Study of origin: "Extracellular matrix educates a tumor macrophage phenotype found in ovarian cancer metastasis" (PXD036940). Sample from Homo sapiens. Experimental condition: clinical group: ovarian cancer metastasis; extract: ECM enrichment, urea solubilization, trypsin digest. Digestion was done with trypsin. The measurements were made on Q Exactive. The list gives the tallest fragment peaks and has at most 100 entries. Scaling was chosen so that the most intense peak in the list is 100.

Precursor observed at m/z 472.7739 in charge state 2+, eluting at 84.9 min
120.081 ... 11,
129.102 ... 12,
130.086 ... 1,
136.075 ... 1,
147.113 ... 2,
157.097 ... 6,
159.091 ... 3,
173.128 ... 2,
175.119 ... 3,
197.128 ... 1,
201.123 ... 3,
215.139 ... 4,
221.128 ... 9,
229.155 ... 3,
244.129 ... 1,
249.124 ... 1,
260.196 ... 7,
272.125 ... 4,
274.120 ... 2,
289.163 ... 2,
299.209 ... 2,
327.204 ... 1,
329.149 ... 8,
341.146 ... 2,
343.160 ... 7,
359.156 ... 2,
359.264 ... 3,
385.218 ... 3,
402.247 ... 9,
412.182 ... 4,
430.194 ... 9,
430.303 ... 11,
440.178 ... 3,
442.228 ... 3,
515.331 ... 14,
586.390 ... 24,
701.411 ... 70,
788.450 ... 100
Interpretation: (carb)-LSDGVAVLK
Match probability: 75%
Other candidates: anything else (25%)
Fragment matches:
129.102  a1
130.086  y1-NH3
147.113  y1
157.097  b1
244.129  b2
260.196  y2
272.125  DGV internal
327.204  GVAV internal
341.146  b3-H2O
343.160  DGVA internal
359.156  b3
359.264  y3
430.303  y4
586.390  y6
701.411  y7
788.450  y8